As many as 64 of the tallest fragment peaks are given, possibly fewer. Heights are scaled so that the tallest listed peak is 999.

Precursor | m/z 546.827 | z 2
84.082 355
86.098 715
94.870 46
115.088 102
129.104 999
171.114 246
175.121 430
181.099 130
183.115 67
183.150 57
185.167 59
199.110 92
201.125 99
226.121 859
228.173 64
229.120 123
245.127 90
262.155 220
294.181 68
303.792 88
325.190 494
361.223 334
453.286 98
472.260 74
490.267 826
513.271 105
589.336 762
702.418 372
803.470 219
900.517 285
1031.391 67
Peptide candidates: unidentified
Neutral mass: 1091.639 Da

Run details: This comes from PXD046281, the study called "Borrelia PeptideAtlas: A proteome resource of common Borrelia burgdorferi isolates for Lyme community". Organism of origin: Borreliella burgdorferi. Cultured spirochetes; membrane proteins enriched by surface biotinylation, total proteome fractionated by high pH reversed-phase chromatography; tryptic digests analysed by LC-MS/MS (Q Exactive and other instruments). Experimental condition: strain: B31; time: stationary phase; method: Q Exactive.